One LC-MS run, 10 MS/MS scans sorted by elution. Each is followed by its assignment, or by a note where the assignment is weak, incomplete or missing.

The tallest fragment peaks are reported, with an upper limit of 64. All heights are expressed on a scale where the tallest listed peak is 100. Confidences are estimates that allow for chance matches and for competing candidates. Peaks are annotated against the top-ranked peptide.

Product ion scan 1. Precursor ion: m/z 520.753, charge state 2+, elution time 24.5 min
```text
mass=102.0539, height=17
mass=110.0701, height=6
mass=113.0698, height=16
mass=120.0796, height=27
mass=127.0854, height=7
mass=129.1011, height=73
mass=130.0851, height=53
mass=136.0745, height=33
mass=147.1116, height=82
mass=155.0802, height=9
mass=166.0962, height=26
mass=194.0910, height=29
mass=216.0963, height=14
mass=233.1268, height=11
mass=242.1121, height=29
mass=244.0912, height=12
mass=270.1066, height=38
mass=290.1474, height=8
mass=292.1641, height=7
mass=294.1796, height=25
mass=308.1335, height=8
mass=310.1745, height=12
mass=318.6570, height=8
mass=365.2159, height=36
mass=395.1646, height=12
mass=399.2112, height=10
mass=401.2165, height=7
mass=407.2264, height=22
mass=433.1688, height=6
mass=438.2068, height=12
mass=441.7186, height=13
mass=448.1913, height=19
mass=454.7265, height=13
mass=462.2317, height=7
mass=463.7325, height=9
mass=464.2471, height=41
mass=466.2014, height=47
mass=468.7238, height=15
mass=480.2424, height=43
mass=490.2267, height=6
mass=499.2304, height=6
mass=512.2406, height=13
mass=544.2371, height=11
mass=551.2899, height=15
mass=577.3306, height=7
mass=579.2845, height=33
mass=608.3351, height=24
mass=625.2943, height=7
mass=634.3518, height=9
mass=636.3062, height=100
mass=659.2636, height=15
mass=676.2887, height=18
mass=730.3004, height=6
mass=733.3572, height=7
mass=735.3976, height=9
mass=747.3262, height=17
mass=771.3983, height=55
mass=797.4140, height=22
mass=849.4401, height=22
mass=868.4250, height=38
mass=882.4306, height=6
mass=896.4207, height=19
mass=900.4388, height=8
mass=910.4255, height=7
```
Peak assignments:
ion	m/z
immonium E	102.0539
a1	113.0698
immonium F	120.0796
y1-H2O	129.1011
y1-NH3	130.0851
immonium Y	136.0745
y1	147.1116
a2	242.1121
b2	270.1066
int YK	292.1641
y2	294.1796
y3	365.2159
b3	433.1688
y7-H2O^2+	441.7186
y4-H2O	462.2317
y4	480.2424
p-NH3^2+	512.2406
b4-NH3	544.2371
y5	608.3351
b5-NH3	659.2636
b5	676.2887
b6-NH3	730.3004
b6	747.3262
y6	771.3983
y7-H2O	882.4306
y7	900.4388
Sequences that fit: {"(+26.02)-NEYKDAFK": "90%"}
Explained intensity: 51% | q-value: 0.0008 | Protein: Dihydrolipoyllysine-residue succinyltransferase component of 2-oxoglutarate dehydrogenase complex (Fjoh_1255, A5FKI1) | Taxon: Flavobacterium johnsoniae

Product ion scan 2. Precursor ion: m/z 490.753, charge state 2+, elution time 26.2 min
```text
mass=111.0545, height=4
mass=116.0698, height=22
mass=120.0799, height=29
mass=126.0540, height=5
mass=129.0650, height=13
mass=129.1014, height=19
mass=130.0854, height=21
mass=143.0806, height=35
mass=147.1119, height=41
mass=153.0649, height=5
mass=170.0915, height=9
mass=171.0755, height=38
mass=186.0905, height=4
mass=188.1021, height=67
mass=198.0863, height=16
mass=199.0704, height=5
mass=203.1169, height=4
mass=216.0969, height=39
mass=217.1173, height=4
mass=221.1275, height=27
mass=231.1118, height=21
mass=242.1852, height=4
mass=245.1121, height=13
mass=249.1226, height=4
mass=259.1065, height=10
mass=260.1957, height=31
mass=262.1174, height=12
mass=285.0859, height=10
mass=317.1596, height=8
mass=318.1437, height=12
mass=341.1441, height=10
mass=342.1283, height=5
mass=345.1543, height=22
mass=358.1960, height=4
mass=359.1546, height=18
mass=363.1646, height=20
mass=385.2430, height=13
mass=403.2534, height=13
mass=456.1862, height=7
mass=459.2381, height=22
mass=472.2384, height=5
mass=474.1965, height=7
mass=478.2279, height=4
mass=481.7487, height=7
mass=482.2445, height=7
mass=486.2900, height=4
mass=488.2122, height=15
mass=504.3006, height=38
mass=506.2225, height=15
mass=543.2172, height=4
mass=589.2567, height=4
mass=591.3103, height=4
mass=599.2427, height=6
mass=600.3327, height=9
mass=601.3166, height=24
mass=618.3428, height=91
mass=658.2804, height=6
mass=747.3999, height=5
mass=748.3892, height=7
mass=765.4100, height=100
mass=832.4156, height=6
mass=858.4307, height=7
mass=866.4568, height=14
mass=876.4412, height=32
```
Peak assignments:
ion	m/z
immonium F	120.0799
y1-H2O	129.1014
y1-NH3	130.0854
y1	147.1119
a2	188.1021
b2-H2O	198.0863
b2-NH3	199.0704
b2	216.0969
int TE(+14.02)-CO	217.1173
int TF-CO	221.1275
int TF-H2O	231.1118
y2-H2O	242.1852
int TE(+14.02)	245.1121
int TF	249.1226
y2	260.1957
int FN	262.1174
int NTE(+14.02)-H2O	341.1441
b3-H2O	345.1543
int TE(+14.02)I	358.1960
int NTE(+14.02)	359.1546
b3	363.1646
y3-H2O	385.2430
y3	403.2534
int NTE(+14.02)I	472.2384
p-H2O^2+	481.7487
p-NH3^2+	482.2445
y4-H2O	486.2900
y4	504.3006
int FNTE(+14.02)	506.2225
y5-H2O	600.3327
y5-NH3	601.3166
y5	618.3428
y6-H2O	747.3999
y6-NH3	748.3892
y6	765.4100
y7	866.4568
Sequences that fit: {"NTFNTE(+14.02)IK": "90%"}
Elemental formula: C43H69N11O15 | Explained intensity: 72% | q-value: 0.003 | Protein: Lipid/polyisoprenoid-binding YceI-like domain-containing protein (Fjoh_1778, A5FJ15) | Taxon: Flavobacterium johnsoniae

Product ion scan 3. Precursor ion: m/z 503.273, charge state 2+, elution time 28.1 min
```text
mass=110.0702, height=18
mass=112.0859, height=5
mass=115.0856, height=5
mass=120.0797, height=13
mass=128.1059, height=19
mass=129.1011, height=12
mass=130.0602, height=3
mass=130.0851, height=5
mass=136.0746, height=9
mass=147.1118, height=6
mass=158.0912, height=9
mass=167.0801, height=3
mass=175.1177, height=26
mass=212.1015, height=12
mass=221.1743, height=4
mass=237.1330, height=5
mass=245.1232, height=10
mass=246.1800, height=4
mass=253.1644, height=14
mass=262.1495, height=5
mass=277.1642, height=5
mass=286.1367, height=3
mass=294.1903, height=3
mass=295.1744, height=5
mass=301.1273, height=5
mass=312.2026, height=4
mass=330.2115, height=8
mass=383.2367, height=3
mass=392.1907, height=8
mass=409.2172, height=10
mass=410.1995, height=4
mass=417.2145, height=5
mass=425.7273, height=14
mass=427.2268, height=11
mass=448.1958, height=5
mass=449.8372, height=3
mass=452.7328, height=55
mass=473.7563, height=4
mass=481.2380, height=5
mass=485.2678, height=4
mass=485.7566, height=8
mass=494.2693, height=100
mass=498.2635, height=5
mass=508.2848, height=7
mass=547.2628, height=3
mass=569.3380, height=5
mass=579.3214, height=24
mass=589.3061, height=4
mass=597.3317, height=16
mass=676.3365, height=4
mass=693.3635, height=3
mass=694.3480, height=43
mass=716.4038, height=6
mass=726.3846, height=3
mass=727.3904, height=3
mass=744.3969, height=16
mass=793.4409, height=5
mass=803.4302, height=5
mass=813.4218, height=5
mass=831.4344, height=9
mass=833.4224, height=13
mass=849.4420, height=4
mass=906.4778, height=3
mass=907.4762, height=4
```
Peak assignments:
ion	m/z
immonium R-NH3	112.0859
immonium F	120.0797
a1	128.1059
y1-NH3	158.0912
y1	175.1177
y2-NH3	245.1232
y2	262.1495
int DAV	286.1367
b2-H2O	294.1903
b2-NH3	295.1744
b2	312.2026
y3-NH3	392.1907
y3	409.2172
b3-NH3	410.1995
y7-NH3^2+	417.2145
y7^2+	425.7273
b3	427.2268
b4-NH3	481.2380
p-H2O^2+	494.2693
b4	498.2635
y4	508.2848
a5	569.3380
y5	579.3214
b5	597.3317
y6-H2O	676.3365
y6	694.3480
a6	716.4038
b6-H2O	726.3846
b6	744.3969
b7-H2O	813.4218
b7	831.4344
y7-NH3	833.4224
Sequences that fit: {"(+42.01)-LRDAVFSR": "90%"}
Elemental formula: C44H72N14O13 | Explained intensity: 64% | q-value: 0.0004 | Protein: Leucine--tRNA ligase (leuS, A5FMG2) | Taxon: Flavobacterium johnsoniae

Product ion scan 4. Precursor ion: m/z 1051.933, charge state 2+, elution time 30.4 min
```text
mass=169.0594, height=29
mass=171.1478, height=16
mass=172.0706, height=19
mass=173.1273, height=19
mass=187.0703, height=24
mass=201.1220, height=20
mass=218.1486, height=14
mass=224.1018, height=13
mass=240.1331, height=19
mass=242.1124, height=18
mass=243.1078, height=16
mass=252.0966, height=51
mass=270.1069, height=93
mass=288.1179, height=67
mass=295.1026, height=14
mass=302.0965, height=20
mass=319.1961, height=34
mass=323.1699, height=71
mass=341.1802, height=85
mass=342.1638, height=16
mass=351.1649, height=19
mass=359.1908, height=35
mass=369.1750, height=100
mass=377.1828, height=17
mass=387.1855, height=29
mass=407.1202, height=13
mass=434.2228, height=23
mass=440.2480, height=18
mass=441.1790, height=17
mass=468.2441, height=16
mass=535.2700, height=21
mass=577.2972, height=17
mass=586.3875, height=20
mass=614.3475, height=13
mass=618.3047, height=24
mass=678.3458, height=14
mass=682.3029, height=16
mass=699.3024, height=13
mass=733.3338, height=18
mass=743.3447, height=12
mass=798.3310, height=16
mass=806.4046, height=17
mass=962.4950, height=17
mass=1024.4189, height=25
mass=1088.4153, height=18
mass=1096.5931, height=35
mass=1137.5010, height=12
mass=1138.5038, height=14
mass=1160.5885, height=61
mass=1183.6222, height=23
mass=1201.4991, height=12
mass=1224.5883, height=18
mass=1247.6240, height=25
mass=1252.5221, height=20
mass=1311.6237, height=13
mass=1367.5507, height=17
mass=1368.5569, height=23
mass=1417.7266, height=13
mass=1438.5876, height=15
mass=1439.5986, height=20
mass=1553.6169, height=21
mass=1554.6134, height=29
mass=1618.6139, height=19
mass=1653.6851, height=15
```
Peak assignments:
ion	m/z
b2-H2O	169.0594
b2	187.0703
y2-NH3	201.1220
y2	218.1486
b3-H2O	270.1069
b3	288.1179
int DAD	302.0965
y3	319.1961
a4	359.1908
b4-H2O	369.1750
b4	387.1855
int M(+31.99)QD	407.1202
y4	434.2228
b5-H2O	468.2441
y5	535.2700
y6-CH4SO	618.3047
y6	682.3029
y7-CH4SO	733.3338
y9-CH4SO	1024.4189
y9	1088.4153
y10-CH4SO	1137.5010
y10-CH4SO isotope	1138.5038
y10	1201.4991
y11-CH4SO	1252.5221
y12-CH4SO	1367.5507
y12-CH4SO isotope	1368.5569
y13-CH4SO	1438.5876
y13-CH4SO isotope	1439.5986
y14-CH4SO	1553.6169
y14-CH4SO isotope	1554.6134
Sequences that fit: {"EGTVVDADDLM(+31.99)QDM(+15.99)TDTAK": "90%"}
Elemental formula: C82H135N21O39S2 | Explained intensity: 51% | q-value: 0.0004 | Protein: Arginine--tRNA ligase (argS, A5FND6) | Taxon: Flavobacterium johnsoniae

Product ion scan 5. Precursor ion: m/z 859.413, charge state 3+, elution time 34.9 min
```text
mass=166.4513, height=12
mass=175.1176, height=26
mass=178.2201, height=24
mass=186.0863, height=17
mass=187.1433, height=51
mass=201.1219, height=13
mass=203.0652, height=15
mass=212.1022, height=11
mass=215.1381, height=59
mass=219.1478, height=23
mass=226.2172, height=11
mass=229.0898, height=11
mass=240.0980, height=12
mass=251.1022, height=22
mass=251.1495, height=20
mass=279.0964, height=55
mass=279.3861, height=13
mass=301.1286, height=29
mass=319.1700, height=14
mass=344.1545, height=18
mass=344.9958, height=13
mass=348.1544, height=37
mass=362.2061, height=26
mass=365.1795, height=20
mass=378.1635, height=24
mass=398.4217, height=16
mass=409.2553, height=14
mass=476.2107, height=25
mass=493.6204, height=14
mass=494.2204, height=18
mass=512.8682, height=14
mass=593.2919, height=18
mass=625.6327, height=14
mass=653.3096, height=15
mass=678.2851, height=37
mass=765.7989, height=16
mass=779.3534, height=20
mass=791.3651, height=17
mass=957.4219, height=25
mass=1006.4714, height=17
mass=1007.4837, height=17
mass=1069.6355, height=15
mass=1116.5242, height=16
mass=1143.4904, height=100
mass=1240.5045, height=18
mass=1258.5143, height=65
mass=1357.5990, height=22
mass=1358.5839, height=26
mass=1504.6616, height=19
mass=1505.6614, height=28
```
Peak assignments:
ion	m/z
a2	251.1022
b2	279.0964
int SGQA	344.1545
y2-NH3	348.1544
y2	365.1795
b3	378.1635
y3-H2O	476.2107
y3	494.2204
y4	593.2919
b5	678.2851
y6	779.3534
b6	791.3651
y8	1006.4714
y8 isotope	1007.4837
Sequences that fit: {"YDVYHISVLHSGQAINADVEW(+31.99)K": "40%", "another sequence or form": "60%"}

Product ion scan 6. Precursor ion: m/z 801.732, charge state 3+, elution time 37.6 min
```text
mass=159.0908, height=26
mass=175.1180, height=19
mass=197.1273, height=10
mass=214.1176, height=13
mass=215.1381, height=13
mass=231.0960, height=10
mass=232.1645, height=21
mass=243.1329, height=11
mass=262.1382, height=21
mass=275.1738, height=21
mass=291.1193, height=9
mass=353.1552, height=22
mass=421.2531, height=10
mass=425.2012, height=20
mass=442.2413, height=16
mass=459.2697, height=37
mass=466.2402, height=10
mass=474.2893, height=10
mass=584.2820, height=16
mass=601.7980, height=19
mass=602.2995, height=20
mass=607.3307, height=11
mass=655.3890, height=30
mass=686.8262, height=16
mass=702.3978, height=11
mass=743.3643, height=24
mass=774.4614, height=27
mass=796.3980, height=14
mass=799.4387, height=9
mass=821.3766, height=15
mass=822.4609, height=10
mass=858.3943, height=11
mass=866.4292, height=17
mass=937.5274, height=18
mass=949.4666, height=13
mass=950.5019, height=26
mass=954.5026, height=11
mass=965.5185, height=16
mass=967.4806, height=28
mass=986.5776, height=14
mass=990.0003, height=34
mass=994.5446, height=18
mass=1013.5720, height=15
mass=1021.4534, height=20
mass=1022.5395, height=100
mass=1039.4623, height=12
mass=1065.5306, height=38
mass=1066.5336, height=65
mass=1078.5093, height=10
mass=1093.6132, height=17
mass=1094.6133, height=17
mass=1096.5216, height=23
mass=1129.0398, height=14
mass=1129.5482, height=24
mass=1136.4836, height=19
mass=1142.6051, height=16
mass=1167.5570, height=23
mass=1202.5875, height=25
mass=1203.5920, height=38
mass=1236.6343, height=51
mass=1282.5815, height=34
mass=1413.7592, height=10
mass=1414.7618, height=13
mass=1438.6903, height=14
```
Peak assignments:
ion	m/z
int PV	197.1273
int ET	231.0960
y2	262.1382
a2	275.1738
y3	425.2012
b3-NH3	442.2413
b3	459.2697
y10^2+	584.2820
b5	655.3890
y7	866.4292
a7	937.5274
y8-H2O	949.4666
b7	965.5185
y8	967.4806
b17^2+	990.0003
a8	994.5446
b8	1022.5395
y9-H2O	1078.5093
y9	1096.5216
b19^2+	1129.0398
b19^2+ isotope	1129.5482
y10	1167.5570
b10	1236.6343
y11	1282.5815
Sequences that fit: {"(+26.02)-LYRPVFYGVDAETGRLDYDK": "85%", "another sequence or form": "15%"}
Explained intensity: 46% | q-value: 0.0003 | Protein: Serine hydroxymethyltransferase (glyA, A5FEF4) | Taxon: Flavobacterium johnsoniae

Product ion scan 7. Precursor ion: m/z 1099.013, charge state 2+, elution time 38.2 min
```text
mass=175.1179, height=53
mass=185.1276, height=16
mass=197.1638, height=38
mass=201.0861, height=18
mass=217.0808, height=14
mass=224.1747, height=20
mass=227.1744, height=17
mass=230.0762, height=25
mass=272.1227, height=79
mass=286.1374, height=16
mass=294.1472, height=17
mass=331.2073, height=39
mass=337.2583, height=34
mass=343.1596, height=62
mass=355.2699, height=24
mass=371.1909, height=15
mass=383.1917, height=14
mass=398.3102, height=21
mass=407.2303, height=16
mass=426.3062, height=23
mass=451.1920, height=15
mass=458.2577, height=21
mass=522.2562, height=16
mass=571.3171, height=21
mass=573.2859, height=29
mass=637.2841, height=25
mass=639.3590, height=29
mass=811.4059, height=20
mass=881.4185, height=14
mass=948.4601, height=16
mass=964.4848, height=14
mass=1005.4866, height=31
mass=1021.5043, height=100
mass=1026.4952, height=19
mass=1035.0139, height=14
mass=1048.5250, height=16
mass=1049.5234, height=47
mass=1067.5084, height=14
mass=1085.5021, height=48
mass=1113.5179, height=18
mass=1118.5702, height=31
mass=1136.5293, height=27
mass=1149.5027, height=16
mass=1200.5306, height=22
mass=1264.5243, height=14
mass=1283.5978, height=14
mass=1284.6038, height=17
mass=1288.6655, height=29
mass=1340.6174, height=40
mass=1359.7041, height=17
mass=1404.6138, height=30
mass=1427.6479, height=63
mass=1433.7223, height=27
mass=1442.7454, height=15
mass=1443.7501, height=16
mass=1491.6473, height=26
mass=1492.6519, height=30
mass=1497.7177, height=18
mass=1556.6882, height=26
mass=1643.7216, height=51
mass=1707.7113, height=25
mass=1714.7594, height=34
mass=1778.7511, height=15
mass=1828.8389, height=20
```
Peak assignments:
ion	m/z
y1	175.1179
b3	343.1596
y5	639.3590
y7	811.4059
y8	948.4601
y9	1005.4866
y10	1118.5702
y12	1288.6655
y13	1359.7041
y14-CH4SO	1442.7454
y14-CH4SO isotope	1443.7501
Sequences that fit: {"NLDGGYAM(+15.99)AGLLGHGDAFVFR": "85%", "another sequence or form": "15%"}
Elemental formula: C98H145N27O29S | Explained intensity: 19%

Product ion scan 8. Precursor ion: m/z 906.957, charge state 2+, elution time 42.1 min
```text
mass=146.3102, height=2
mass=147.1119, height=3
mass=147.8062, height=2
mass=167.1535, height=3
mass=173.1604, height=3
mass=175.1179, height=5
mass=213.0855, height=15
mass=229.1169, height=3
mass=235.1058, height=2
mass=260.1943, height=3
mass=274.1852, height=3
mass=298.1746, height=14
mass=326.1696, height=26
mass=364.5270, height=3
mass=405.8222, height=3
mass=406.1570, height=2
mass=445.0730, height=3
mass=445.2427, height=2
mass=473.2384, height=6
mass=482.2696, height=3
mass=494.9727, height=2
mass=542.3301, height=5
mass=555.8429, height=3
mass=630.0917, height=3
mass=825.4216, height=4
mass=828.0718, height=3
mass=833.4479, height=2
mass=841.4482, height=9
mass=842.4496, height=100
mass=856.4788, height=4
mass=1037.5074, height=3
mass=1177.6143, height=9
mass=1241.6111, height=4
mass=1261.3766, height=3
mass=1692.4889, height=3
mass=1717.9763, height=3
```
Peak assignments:
ion	m/z
y1	147.1119
b2	213.0855
y2	260.1943
a3	298.1746
b3	326.1696
a4	445.2427
b4	473.2384
y5-CH4SO	542.3301
y8	833.4479
y9-CH4SO	856.4788
y12-CH4SO	1177.6143
y12	1241.6111
Sequences that fit: {"(+26.02)-EGLFVGYTSGAVM(+15.99)QAIK": "90%"}
Explained intensity: 35% | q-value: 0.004 | Protein: Pyridoxal-5'-phosphate-dependent enzyme, beta subunit (Fjoh_2557, A5FGU2) | Taxon: Flavobacterium johnsoniae

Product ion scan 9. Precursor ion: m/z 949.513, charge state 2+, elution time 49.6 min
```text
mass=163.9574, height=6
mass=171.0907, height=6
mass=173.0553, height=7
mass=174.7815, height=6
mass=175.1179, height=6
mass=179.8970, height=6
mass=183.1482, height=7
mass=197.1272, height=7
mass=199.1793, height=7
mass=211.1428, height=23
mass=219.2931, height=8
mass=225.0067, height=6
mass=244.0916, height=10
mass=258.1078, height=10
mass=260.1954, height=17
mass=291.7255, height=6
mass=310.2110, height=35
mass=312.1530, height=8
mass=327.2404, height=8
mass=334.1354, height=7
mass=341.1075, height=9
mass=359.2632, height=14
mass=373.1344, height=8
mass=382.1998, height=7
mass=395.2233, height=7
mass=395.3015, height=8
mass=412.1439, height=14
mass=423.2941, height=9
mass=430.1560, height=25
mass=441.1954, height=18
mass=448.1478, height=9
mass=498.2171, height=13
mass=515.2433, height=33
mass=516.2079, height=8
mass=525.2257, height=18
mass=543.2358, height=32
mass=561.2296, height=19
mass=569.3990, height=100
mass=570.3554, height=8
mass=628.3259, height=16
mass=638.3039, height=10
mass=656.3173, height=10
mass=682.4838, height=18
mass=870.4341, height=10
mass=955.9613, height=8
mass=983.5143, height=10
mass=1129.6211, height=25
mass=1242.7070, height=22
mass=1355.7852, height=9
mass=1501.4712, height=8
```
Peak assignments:
ion	m/z
b2	173.0553
int IP-CO	183.1482
int IP	211.1428
b3	244.0916
int GAE	258.1078
y2	260.1954
int PLV	310.2110
y3	359.2632
b4	373.1344
b5-H2O	412.1439
int IPLV	423.2941
b5	430.1560
int GC(+57.02)TE	448.1478
a6	515.2433
b6-H2O	525.2257
b6	543.2358
y5	569.3990
a7	628.3259
b7-H2O	638.3039
b7	656.3173
y6	682.4838
y10	1129.6211
y11	1242.7070
y12	1355.7852
Sequences that fit: {"N(+0.98)GAEGIILGC(+57.02)TEIPLVIK": "98%"}
Elemental formula: C84H144N20O27S | Explained intensity: 68% | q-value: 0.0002 | Protein: Aspartate racemase (Fjoh_2497, A5FH02) | Taxon: Flavobacterium johnsoniae

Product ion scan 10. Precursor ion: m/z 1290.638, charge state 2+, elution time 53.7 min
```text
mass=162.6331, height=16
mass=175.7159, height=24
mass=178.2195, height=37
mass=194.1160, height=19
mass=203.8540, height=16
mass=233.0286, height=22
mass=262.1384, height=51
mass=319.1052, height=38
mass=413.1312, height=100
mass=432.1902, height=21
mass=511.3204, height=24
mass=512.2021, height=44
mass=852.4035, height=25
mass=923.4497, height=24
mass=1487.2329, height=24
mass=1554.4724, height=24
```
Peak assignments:
ion	m/z
y2	262.1384
b3	319.1052
y3	413.1312
b4	432.1902
y4	512.2021
y8	852.4035
y9	923.4497
Sequences that fit: {"GNM(+15.99)IVDIGGGTTEIAVIALGGIVC(+47.98)DK": "35%", "another sequence or form": "65%"}

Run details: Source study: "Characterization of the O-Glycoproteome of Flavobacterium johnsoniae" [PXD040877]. The specimen is from Flavobacterium johnsoniae UW101. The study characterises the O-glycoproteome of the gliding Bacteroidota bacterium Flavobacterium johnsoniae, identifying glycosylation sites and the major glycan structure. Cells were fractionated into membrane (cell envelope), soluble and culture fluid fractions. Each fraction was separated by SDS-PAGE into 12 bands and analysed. Cells fractionated into membrane, soluble and culture fluid; SDS-PAGE, 12 gel bands excised, in-gel trypsin digestion; label-free LC-MS/MS on Orbitrap Fusion Lumos. Proteolysis was carried out with trypsin. Instrument | Orbitrap Fusion Lumos.